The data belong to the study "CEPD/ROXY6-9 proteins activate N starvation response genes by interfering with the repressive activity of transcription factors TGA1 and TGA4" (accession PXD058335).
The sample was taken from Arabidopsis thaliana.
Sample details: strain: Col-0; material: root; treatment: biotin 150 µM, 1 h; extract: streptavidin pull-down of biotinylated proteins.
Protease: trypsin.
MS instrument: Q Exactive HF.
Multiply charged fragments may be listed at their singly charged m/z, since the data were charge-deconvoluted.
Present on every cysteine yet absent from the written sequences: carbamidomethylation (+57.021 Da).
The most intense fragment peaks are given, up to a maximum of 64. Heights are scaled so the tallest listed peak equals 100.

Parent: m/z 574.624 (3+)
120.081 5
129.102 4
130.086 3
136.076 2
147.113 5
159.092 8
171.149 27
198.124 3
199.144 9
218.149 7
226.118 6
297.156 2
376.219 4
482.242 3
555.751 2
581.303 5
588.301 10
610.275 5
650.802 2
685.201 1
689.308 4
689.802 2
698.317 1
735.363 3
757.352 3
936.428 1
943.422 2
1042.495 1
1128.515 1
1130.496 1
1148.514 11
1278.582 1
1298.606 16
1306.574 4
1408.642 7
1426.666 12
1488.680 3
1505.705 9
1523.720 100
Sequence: VVPQAGQVWFPDSAAK + a sodium ion in place of a proton (+21.982 Da) (site open) (confidence 0.90)
Assignments: 1523.720: y14, 171.149: a2, 1298.606: y12, 1426.666: y13, 1505.705: y14-18, 199.144: b2, 159.092: W immonium, 218.149: y2, 1408.642: y13-18, 226.118: PQ internal, 147.113: y1, 120.081: F immonium, 581.303: PQAGQV internal, 610.275: y6, 376.219: y4, 129.102: y1-18, 757.352: y7, 130.086: y1-17, 198.124: PQ-28 internal, 943.422: y8, 297.156: PQA internal, 1042.495: y9